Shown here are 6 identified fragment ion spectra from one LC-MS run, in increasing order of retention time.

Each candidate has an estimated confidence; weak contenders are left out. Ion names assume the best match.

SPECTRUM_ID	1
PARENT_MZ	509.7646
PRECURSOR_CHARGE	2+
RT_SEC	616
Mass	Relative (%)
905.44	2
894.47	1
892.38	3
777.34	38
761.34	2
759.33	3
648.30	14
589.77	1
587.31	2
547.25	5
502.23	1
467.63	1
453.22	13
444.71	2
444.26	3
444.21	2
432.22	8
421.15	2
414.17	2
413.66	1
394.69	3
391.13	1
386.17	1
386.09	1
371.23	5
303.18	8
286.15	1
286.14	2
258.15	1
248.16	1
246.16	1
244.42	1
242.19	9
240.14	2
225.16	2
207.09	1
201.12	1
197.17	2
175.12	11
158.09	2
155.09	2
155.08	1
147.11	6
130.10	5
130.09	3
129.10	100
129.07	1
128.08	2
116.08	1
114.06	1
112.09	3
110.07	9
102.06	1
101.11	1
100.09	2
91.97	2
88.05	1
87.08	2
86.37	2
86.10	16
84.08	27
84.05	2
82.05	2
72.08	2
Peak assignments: imm E-18 (84.05), imm K-17 (84.08), imm L/I (86.10), imm K (101.11), imm E (102.06), imm R-17 (112.09), y1-17 (158.09), y1 (175.12), b2-17 (225.16), b2 (242.19), y2-17 (286.15), y2 (303.18), b3 (371.23), y3 (432.22), y7-18^2 (444.21), y7-17^2 (444.71), y7^2 (453.22), y4 (547.25), b5 (587.31), y5 (648.30), y6-18 (759.33), y6 (777.34), y7 (905.44)
Putative peptide: IKETDEQR (confident)
PTMs: none
Precursor mass error: +5.5 ppm
From protein: General transcription and DNA repair factor IIH helicase subunit XPD (ERCC2, P18074)
Order not fixed by the main ion series: none

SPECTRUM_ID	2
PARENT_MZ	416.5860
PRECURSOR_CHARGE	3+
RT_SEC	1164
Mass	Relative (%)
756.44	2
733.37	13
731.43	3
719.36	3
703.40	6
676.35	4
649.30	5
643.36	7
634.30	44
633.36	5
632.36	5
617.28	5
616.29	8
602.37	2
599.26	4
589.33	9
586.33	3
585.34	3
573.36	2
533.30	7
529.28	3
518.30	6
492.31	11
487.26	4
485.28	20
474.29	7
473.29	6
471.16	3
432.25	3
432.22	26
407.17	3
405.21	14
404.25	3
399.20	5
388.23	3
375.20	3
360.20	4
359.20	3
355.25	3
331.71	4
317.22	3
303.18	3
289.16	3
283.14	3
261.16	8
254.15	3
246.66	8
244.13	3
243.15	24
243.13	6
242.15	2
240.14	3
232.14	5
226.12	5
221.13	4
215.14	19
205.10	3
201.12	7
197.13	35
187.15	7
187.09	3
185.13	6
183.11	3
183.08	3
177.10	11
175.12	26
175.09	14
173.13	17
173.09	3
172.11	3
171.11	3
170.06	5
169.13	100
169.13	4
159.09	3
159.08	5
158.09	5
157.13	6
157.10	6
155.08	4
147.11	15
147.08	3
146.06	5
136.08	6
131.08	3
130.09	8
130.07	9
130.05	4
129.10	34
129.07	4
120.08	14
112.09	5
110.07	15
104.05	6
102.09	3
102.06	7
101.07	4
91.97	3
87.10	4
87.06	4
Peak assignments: imm H (110.07), imm R-17 (112.09), y1-17 (158.09), y1 (175.12), y2 (232.14), b4^2 (246.66), b6^2 (331.71), b3 (355.25), y5 (487.26), b4 (492.31), y6 (586.33), y7 (643.36), y8 (756.44)
Putative peptide: RVVHLGVGTPGR (probable)
PTMs: none
Precursor mass error: +8.3 ppm
From protein: Protein CMSS1 (CMSS1, Q9BQ75)
Order not fixed by the main ion series: R1-V3, G8-P10

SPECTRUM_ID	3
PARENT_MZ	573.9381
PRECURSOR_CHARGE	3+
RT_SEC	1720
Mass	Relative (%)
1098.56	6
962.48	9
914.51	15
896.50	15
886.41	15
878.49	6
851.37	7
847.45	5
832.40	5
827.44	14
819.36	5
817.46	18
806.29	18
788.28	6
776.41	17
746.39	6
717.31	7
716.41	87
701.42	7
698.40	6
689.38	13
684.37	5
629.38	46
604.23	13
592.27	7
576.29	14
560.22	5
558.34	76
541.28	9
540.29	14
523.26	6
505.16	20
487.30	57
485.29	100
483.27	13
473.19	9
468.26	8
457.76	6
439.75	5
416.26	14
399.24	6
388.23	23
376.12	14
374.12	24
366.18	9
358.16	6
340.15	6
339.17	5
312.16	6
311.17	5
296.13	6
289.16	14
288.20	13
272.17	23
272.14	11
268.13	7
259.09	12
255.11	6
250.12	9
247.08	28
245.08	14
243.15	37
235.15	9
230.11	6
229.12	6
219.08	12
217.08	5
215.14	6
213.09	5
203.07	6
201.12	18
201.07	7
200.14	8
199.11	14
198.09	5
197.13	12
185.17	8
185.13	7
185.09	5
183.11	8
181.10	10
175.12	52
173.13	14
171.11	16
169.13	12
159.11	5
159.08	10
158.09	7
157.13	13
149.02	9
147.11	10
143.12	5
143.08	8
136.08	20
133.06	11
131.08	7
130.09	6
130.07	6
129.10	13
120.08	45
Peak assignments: y1-17 (158.09), y1 (175.12), a2 (219.08), int(SAA) (230.11), b2 (247.08), y2 (288.20), int(EEV-18) (340.15), int(EEV) (358.16), int(DEE) (374.12), b3 (376.12), y3-17 (399.24), y3 (416.26), y9^2 (457.76), int(DEEV) (473.19), y4 (487.30), b4 (505.16), y5 (558.34), b5 (604.23), y6 (629.38), y7-18 (698.40), y7 (716.41), b7-18 (788.28), b7 (806.29), y8 (817.46), y9-18 (896.50), y9 (914.51), y11-18 (1098.56)
Putative peptide: MDEEVSDPTSAAAQLR (confident)
PTMs: none
Precursor mass error: +8.3 ppm
From protein: UV-stimulated scaffold protein A (UVSSA, Q2YD98)
Order not fixed by the main ion series: M1-D2, S6-D7

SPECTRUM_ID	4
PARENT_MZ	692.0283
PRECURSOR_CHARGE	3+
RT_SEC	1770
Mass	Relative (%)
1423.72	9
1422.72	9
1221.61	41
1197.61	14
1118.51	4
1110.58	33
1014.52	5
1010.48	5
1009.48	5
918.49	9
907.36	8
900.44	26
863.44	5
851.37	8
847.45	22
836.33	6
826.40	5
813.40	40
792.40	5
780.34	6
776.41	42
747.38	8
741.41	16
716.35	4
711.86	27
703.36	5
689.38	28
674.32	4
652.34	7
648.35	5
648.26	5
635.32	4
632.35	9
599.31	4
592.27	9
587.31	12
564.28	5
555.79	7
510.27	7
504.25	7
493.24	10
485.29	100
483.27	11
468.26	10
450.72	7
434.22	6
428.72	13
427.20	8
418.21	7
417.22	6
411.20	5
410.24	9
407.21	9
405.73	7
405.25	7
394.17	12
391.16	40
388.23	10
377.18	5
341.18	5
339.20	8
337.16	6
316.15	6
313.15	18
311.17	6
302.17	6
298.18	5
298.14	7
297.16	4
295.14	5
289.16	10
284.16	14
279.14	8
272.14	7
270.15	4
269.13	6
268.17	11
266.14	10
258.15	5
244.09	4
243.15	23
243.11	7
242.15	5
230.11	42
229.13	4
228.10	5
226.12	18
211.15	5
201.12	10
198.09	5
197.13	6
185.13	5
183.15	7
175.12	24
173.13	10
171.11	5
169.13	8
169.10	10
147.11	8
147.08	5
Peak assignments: y1 (175.12), int(AVA) (242.15), b3 (243.11), int(PAV) (268.17), int(GNP) (269.13), int(PQS-18) (295.14), int(APQ) (297.16), int(SPL) (298.18), int(PQS) (313.15), int(PAVA) (339.20), b5-17 (394.17), y7^2 (407.21), int(PAVAA) (410.24), b5 (411.20), y8^2 (450.72), b6-17 (493.24), b6 (510.27), y10^2 (555.79), b7-17 (564.28), y5 (587.31), y11^2 (599.31), b8-17 (635.32), b8 (652.34), y13^2 (711.86), y6 (716.35), y14^2 (747.38), y7 (813.40), y8 (900.44), y10 (1110.58), y11 (1197.61), y13 (1422.72), y13 13C (1423.72)
Putative peptide: AGNPAVAAPQSPLSPEGAHFR (confident)
PTMs: none
Precursor mass error: +11.5 ppm
Order not fixed by the main ion series: A1-N3, P4-A5, P9-Q10, P12-L13, G17-F20

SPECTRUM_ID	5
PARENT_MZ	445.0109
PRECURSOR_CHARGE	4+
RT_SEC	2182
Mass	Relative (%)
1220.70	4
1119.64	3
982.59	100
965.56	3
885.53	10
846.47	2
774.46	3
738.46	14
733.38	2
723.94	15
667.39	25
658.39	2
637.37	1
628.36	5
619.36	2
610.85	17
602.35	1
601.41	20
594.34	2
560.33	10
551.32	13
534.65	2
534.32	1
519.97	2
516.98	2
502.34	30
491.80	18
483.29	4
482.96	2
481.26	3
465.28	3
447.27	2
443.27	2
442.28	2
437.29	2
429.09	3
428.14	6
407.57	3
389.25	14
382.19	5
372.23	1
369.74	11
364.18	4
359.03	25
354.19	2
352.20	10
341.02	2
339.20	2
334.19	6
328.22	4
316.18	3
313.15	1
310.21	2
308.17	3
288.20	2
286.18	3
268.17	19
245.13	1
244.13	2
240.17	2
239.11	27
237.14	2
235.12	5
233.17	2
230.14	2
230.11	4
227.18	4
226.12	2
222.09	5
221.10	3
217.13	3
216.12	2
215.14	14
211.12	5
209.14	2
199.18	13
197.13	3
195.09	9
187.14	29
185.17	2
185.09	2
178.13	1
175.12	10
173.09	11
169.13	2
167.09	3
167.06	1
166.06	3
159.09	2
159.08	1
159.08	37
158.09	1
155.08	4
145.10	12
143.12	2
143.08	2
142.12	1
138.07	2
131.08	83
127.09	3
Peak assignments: a2 (131.08), int(AA) (143.08), int(AT-28) (145.10), int(AT-18) (155.08), y1-17 (158.09), b2 (159.08), int(AT) (173.09), y1 (175.12), int(TL-28) (187.14), int(TL-18) (197.13), int(LI-28) (199.18), int(HV-28) (209.14), int(TH-28) (211.12), int(TL) (215.14), int(PF-28) (217.13), int(TH-18) (221.10), int(AAT-18) (226.12), int(LI) (227.18), b3 (230.11), int(HP) (235.12), int(HV) (237.14), int(TH) (239.11), int(AAT) (244.13), int(PF) (245.13), int(ATL-18) (268.17), int(ATL) (286.18), y2 (288.20), int(TLI-18) (310.21), b4-18 (313.15), int(TLI) (328.22), int(ITH-18) (334.19), int(ITH) (352.20), y6^2 (369.74), y3-17 (372.23), int(HPF) (382.19), y3 (389.25), y10^3 (407.57), y7^2 (443.27), int(LITH) (465.28), int(PFHV) (481.26), y12^3 (482.96), y12^3 13C (483.29), y8^2 (491.80), y4 (502.34), y9-18^2 (551.32), y9^2 (560.33), int(PFHVI) (594.34), y5 (601.41), y10^2 (610.85), y11^2 (667.39), y12^2 (723.94), y6 (738.46), y13^2 (774.46), y7 (885.53), y8-17 (965.56), y8 (982.59), y9 (1119.64), y10 (1220.70)
Putative peptide: SAATLITHPFHVITLR (confident)
PTMs: none
Precursor mass error: +5.5 ppm
From protein: Mitochondrial carrier homolog 2 (MTCH2, Q9Y6C9)
Order not fixed by the main ion series: S1-A2

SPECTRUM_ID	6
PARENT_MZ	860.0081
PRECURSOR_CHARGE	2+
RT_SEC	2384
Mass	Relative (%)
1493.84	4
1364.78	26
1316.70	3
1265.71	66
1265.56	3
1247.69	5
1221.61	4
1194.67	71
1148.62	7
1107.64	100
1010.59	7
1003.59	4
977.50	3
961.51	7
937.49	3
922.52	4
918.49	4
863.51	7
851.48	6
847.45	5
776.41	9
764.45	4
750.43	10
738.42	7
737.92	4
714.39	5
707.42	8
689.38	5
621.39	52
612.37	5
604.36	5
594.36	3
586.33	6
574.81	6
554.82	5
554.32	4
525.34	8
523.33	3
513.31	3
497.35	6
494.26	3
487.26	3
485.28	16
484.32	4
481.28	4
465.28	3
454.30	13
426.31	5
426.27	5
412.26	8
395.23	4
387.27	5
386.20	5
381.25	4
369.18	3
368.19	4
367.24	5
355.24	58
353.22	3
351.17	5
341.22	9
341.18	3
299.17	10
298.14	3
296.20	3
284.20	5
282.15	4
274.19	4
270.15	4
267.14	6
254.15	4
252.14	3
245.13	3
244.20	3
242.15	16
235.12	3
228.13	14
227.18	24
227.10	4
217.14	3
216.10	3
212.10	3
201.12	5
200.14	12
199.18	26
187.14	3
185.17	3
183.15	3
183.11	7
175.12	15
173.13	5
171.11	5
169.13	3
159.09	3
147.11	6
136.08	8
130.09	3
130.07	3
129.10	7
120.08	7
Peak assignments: imm F (120.08), int(VA) (171.11), y1 (175.12), a2 (199.18), int(QV-28) (200.14), int(PF-28) (217.14), int(EP) (227.10), b2 (227.18), int(QV) (228.13), int(PH) (235.12), int(LQ) (242.15), int(PF) (245.13), y2 (274.19), int(QVA) (299.17), int(LQV) (341.22), b3 (355.24), int(QVAS) (386.20), y3 (387.27), int(LQVA) (412.26), a4 (426.31), b4 (454.30), int(PFLE) (487.26), a5 (497.35), b5 (525.34), y9^2 (554.32), y9^2 13C (554.82), b6-18 (594.36), y5-17 (604.36), b6 (612.37), y5 (621.39), y13-18^2 (737.92), y13-18^2 13C (738.42), y6 (750.43), y7 (863.51), y8 (1010.59), y9 (1107.64), y10 (1194.67), y11-18 (1247.69), y11 (1265.71), y12 (1364.78)
Putative peptide: LLQVASPFLEPHLVR (confident)
PTMs: none
Precursor mass error: +8.0 ppm
From protein: Nuclear pore complex protein Nup155 (NUP155, O75694)
Order not fixed by the main ion series: P11-H12

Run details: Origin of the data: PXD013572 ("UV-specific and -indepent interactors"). The sample comes from Homo sapiens. The sample: strain: U2OS Flp-In/T-REx; material: cells, chromatin-enriched fraction; treatment: UV-C irradiation; dose: 20 J/m2; time: 1 h after UV; medium: DMEM with 10% fetal bovine serum. Peptides were generated by digestion with trypsin. The measurements used Q Exactive as the mass spectrometer and HCD for fragmentation.